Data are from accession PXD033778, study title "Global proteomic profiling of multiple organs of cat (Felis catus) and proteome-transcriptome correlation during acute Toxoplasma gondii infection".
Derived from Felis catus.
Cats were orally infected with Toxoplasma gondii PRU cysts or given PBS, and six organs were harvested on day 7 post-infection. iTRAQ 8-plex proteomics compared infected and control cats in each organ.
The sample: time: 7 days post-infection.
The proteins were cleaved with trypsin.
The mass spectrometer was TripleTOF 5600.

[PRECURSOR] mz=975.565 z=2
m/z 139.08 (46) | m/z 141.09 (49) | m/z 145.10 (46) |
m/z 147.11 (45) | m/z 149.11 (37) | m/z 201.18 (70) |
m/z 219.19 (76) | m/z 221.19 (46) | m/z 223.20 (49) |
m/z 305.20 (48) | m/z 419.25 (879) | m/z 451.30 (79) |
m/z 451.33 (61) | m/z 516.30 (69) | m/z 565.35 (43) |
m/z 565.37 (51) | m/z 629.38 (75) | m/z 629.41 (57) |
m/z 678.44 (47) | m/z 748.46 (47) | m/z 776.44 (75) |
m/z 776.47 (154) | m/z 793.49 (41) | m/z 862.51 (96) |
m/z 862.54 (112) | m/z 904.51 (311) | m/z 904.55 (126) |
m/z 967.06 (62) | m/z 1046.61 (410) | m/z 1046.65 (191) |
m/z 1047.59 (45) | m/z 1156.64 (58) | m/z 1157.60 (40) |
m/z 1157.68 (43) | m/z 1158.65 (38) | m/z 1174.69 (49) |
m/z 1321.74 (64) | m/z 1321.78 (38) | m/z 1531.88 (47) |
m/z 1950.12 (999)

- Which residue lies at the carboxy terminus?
  K, that is, lysine.

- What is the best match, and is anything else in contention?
  [+304.2054]-NPLFQPSPSLNK[+304.2054]
Confidence in the match: 0.99
Close rivals: none found

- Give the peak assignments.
  b1: 419.25
y1: 451.33
b2: 516.30
y2: 565.35
b3: 629.38
y3: 678.44
y4-17: 748.46
b4: 776.47
y5: 862.54
b5: 904.51
p-17^2+: 967.06
y7: 1046.61
y8: 1174.69
y9: 1321.74
y11: 1531.88
p: 1950.12

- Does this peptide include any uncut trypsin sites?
  Count: 0.